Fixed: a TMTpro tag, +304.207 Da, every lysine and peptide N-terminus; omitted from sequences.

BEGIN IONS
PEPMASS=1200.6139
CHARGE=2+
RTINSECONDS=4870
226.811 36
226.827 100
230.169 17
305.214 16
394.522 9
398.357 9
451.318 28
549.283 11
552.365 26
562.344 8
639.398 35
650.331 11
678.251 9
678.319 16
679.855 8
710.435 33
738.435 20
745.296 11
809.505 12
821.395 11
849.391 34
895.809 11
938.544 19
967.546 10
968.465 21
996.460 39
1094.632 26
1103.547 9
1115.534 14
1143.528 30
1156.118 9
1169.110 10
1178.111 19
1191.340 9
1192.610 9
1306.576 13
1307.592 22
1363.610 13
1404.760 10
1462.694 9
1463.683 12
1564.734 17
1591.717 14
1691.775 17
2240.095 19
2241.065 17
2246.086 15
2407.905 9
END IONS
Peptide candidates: {"S(+27.99)EEGNFFYGVEVASTK": "85%", "none of these": "15%"}
Modified residues: formylation on S1 | Elemental formula: C96[13C]14H164N20[15N]4O35 | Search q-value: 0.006 | Protein match: Major outer membrane protein (Bd0427, Q6MQN4) | Position in protein: 243-258 | Species: Bdellovibrio bacteriovorus
Annotated peaks: 305.214: whole tag, 451.318: y1, 549.283: b2, 552.365: y2, 639.398: y3, 650.331: a3, 678.319: b3, 710.435: y4, 809.505: y5, 821.395: a5, 849.391: b5, 938.544: y6, 968.465: a6, 996.460: b6, 1094.632: y8, 1115.534: a7, 1143.528: b7, 1306.576: b8, 1363.610: b9, 1404.760: y10, 1462.694: b10, 1591.717: b11

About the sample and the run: Digestion protease: trypsin. Instrument | Orbitrap Fusion Lumos.